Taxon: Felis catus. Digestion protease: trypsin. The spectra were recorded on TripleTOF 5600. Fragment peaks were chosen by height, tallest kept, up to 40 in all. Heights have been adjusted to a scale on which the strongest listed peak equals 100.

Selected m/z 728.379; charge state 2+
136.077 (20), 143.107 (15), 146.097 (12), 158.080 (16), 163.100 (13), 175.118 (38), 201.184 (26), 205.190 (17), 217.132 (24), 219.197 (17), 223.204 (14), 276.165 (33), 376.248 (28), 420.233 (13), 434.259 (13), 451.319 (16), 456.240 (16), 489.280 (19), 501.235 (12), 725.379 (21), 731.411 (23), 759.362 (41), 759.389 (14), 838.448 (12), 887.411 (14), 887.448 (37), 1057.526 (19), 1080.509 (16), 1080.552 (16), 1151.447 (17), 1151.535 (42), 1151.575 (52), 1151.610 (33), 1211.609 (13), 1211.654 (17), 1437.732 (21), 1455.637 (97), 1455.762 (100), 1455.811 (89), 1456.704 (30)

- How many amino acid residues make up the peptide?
  10 amino acid residues.

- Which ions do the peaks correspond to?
  136.077 Imm-Y | 175.118 y1 | 276.165 y2 | 376.248 b1 | 489.280 y4 | 725.379 b4 | 731.411 y6 | 838.448 b5 | 1080.552 y9

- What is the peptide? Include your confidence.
  - [+304.2054]-AAYDIEVNTR: very likely

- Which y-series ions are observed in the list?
  y1, y2, y4, y6 and y9.

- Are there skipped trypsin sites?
  No, none.